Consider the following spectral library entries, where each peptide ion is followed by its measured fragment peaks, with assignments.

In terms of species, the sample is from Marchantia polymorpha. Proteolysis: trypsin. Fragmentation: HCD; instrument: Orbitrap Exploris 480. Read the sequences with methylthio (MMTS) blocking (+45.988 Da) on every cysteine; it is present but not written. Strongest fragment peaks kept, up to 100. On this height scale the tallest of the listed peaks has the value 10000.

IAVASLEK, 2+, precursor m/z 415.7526
Mz 729.430 Int 204, Mz 717.413 Int 10000 "y7", Mz 699.403 Int 298 "y7-H2O", Mz 681.407 Int 153, Mz 647.310 Int 164
Mz 646.376 Int 9243 "y6", Mz 646.324 Int 171, Mz 632.376 Int 1113, Mz 628.367 Int 302 "y6-H2O", Mz 571.309 Int 250
Mz 561.338 Int 478, Mz 557.294 Int 160, Mz 553.296 Int 274, Mz 547.307 Int 6099 "y5", Mz 529.296 Int 490 "y5-H2O"
Mz 500.271 Int 292, Mz 490.302 Int 204, Mz 482.260 Int 326, Mz 476.271 Int 3687 "y4", Mz 472.277 Int 266
Mz 472.239 Int 180, Mz 458.261 Int 307 "y4-H2O", Mz 454.227 Int 141, Mz 442.267 Int 336 "b5", Mz 440.249 Int 226
Mz 429.233 Int 167, Mz 424.254 Int 664 "b5-H2O", Mz 418.699 Int 252, Mz 409.228 Int 149, Mz 401.203 Int 936 "int. ASLE"
Mz 396.260 Int 143, Mz 391.233 Int 2228, Mz 389.268 Int 148, Mz 389.239 Int 1700 "y3", Mz 383.192 Int 303
Mz 373.208 Int 256, Mz 371.230 Int 373 "y3-H2O", Mz 369.176 Int 162, Mz 365.218 Int 1519, Mz 353.218 Int 942
Mz 343.233 Int 275, Mz 343.197 Int 257, Mz 339.203 Int 304, Mz 330.165 Int 593 "int. SLE", Mz 329.182 Int 917 "int. AVAS"
Mz 325.222 Int 392, Mz 325.187 Int 222, Mz 323.692 Int 184 "y6^2", Mz 312.154 Int 175 "int. SLE-H2O", Mz 311.208 Int 254
Mz 311.171 Int 767, Mz 294.182 Int 287, Mz 284.196 Int 465 "b3", Mz 284.159 Int 204, Mz 276.155 Int 2874 "y2"
Mz 272.160 Int 381 "int. ASL", Mz 270.144 Int 185, Mz 258.144 Int 3628 "y2-H2O", Mz 254.149 Int 1342 "int. ASL-H2O", Mz 252.134 Int 136
Mz 245.128 Int 299, Mz 244.166 Int 213, Mz 243.134 Int 506 "int. LE", Mz 243.109 Int 253, Mz 242.150 Int 627 "int. AVA"
Mz 240.134 Int 1888, Mz 239.175 Int 334, Mz 229.118 Int 140, Mz 226.118 Int 204, Mz 225.098 Int 154
Mz 223.156 Int 138, Mz 217.133 Int 190, Mz 213.123 Int 201, Mz 201.123 Int 1095 "int. SL", Mz 199.107 Int 431
Mz 197.128 Int 175, Mz 185.128 Int 7529 "b2", Mz 183.112 Int 137 "int. SL-H2O", Mz 175.119 Int 481, Mz 173.137 Int 136
Mz 173.128 Int 1609 "int. SL-CO", Mz 171.113 Int 2598 "int. AV", Mz 171.076 Int 142, Mz 169.097 Int 319, Mz 159.076 Int 222 "int. AS"
Mz 158.092 Int 156, Mz 157.133 Int 8706 "a2", Mz 156.077 Int 395, Mz 153.102 Int 153, Mz 149.080 Int 175
Mz 147.113 Int 2573 "y1", Mz 143.118 Int 1593 "int. AV-CO", Mz 143.081 Int 169, Mz 141.102 Int 400, Mz 136.076 Int 268
Mz 131.070 Int 371, Mz 130.086 Int 1321 "y1-NH3", Mz 129.102 Int 2163 "y1-H2O", Mz 129.054 Int 154, Mz 120.081 Int 726
Estimated probability: 0.99

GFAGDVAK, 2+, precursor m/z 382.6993
Mz 560.302 Int 4482 "y6", Mz 524.281 Int 150, Mz 517.271 Int 238, Mz 489.266 Int 1665 "y5", Mz 432.244 Int 257 "y4"
Mz 414.197 Int 462, Mz 386.202 Int 375, Mz 369.176 Int 249, Mz 343.160 Int 941 "int. AGDV", Mz 341.181 Int 138
Mz 317.218 Int 930 "y3", Mz 315.165 Int 1197, Mz 315.130 Int 437, Mz 272.124 Int 624 "int. GDV", Mz 244.126 Int 119
Mz 244.092 Int 1866 "int. AGD", Mz 219.150 Int 183, Mz 219.112 Int 120 "int. FA", Mz 218.150 Int 2250 "y2", Mz 215.102 Int 106 "int. DV"
Mz 205.097 Int 1794 "b2", Mz 200.139 Int 347 "y2-H2O", Mz 197.128 Int 107, Mz 191.118 Int 233 "int. FA-CO", Mz 187.107 Int 247 "int. DV-CO"
Mz 177.102 Int 10000 "a2", Mz 175.118 Int 135, Mz 171.113 Int 128 "int. VA", Mz 147.113 Int 1105 "y1", Mz 136.075 Int 145
Mz 130.086 Int 444 "y1-NH3", Mz 129.102 Int 989 "y1-H2O", Mz 129.066 Int 179 "int. AG", Mz 120.080 Int 9053 "imm. F"
Estimated probability: 0.99